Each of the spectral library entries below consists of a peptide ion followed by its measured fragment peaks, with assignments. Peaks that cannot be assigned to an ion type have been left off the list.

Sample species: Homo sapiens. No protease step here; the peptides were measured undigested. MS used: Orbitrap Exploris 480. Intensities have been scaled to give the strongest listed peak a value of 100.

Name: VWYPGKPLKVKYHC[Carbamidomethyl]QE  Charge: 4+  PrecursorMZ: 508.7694
102.055 (7%) immonium E
110.071 (7%) immonium H
130.050 (7%) y1-H2O+
136.076 (28%) immonium Y
148.061 (10%) y1+
159.093 (17%) immonium W
258.109 (5%) y2-H2O+
258.162 (28%) a2+
283.178 (18%) PGK internal
286.156 (34%) b2+
419.128 (5%) y3-NH3+
434.557 (5%) y10+++
436.150 (8%) y3+
528.619 (69%) y13+++
582.973 (72%) y14+++
642.832 (9%) y10-NH3++
644.995 (14%) y15+++
651.339 (29%) y10++
736.274 (5%) y5+
743.897 (16%) y12++
783.910 (15%) y13-NH3++
792.425 (100%) y13++
864.372 (6%) y6+
963.443 (5%) y7+
Confidence: high

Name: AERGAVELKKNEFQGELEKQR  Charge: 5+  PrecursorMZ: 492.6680
102.055 (50%) immonium E
120.081 (90%) immonium F
216.141 (14%) y3++
243.131 (15%) b5++
303.178 (26%) y2+
337.204 (27%) y5++
430.237 (39%) y7++
431.276 (24%) y3+
485.251 (100%) b5+
489.066 (31%) p-H2O^5
489.264 (87%) p-NH3^5
489.464 (90%) p-NH3^5 13C
489.662 (46%) p-NH3^5 13C2
489.863 (27%) p-NH3^5 13C3
545.296 (33%) y13+++
556.318 (13%) a6+
560.317 (28%) y4+
567.806 (23%) y9++
582.990 (49%) y14+++
584.317 (43%) b6+
626.004 (46%) y15+++
626.339 (71%) y15+++ 13C
659.035 (16%) y16+++
689.351 (14%) y11++
713.359 (51%) b7+
753.398 (20%) y12++
859.466 (24%) y7+
Confidence: high

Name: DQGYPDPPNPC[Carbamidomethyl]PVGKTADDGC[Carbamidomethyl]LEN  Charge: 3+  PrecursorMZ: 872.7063
102.055 (15%) immonium E
133.061 (94%) y1+
136.076 (11%) immonium Y
213.087 (8%) PD internal
226.083 (13%) b2-H2O+
227.067 (23%) b2-NH3+
230.095 (9%) PC[Carbamidomethyl]-CO internal
243.135 (16%) LE internal
244.094 (100%) b2+
258.091 (13%) PC[Carbamidomethyl] internal
262.104 (23%) y2+
301.115 (86%) b3+
309.157 (28%) PPN internal
436.184 (53%) a4+
447.153 (9%) b4-NH3+
464.179 (49%) b4+
521.237 (19%) PDPPN internal
566.240 (13%) PPNPC[Carbamidomethyl] internal
676.257 (21%) b6+
688.317 (8%) y13++
773.315 (8%) b7+
816.858 (10%) y15++
962.415 (16%) y18-NH3++
970.932 (32%) y18++
984.410 (33%) b9+
1068.458 (9%) y20-NH3++
1076.976 (29%) y20++
1121.478 (12%) b21++
1178.014 (8%) b22++
1179.496 (12%) y11+
1242.524 (10%) b23++
1375.622 (27%) y13+
Confidence: high

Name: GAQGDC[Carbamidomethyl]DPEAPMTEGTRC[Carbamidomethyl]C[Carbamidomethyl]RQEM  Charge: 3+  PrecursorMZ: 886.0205
101.071 (23%) a2+
129.066 (8%) b2+
200.103 (2%) AQ internal
229.131 (2%) a3+
257.125 (7%) b3+
301.115 (4%) QGD internal
314.146 (4%) b4+
429.174 (4%) b5+
448.116 (2%) GDC[Carbamidomethyl]D internal
589.203 (2%) b6+
599.251 (3%) y9++
686.224 (1%) b7-H2O+
687.206 (2%) b7-NH3+
704.233 (6%) b7+
714.296 (2%) y11++
828.344 (27%) y13++
843.335 (10%) y21+++
863.865 (14%) y14++
880.019 (4%) p-H2O+++
880.347 (9%) p-NH3+++
928.381 (5%) y15++
968.398 (3%) y16-NH3++
976.911 (100%) y16++
1001.366 (2%) b10+
1034.427 (17%) y17++
1114.445 (20%) y18++
1171.957 (11%) y19++
1200.468 (39%) y20++
1255.977 (3%) y21-NH3++
Confidence: high